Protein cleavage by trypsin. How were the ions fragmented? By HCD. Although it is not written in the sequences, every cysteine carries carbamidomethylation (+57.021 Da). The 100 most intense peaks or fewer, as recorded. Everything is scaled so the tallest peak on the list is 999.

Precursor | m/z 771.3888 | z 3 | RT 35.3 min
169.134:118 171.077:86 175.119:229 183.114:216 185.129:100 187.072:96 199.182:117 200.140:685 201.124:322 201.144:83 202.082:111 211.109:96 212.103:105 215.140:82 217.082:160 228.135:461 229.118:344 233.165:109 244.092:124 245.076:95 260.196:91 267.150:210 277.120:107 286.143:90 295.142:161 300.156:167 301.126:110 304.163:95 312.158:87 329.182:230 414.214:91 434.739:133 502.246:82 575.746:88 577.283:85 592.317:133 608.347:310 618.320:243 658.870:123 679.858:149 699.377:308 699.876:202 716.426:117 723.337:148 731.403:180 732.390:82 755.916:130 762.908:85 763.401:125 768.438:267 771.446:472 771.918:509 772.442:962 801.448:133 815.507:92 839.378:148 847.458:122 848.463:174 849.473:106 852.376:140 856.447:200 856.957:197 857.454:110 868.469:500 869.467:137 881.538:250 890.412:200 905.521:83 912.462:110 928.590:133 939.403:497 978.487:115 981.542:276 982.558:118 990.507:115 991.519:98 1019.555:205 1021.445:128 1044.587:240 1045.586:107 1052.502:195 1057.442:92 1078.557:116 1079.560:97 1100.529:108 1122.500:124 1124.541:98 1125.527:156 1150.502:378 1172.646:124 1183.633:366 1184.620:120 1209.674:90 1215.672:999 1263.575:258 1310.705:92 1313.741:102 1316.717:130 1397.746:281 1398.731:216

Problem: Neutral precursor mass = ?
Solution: By the relation M = (m/z − 1.00728) × 3, M is 2311.145 Da.

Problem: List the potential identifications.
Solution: LDEDQSNISTDIIHLSEQVR
Reliability: 0.99
Other candidates: n/a

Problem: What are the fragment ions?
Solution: 175.119 y_1, 201.124 a_2, 211.109 b_2-18, 229.118 b_2, 434.739 y_7^2+, 618.320 y_5, 699.377 y_12^2+, 699.876 y_12^2+ isotope, 731.403 y_6, 755.916 y_13^2+, 847.458 y_15-18^2+, 856.447 y_15^2+, 868.469 y_7, 869.467 y_7 isotope, 981.542 y_8, 1209.674 y_10, 1310.705 y_11, 1397.746 y_12
Likely interfering peptide: YHIYPTDMELISEADNFEK [z=3] - 414.214 b_3, 723.337 y_6, 852.376 y_7, 890.412 b_7, 939.403 y_8, 1021.445 b_8, 1263.575 b_10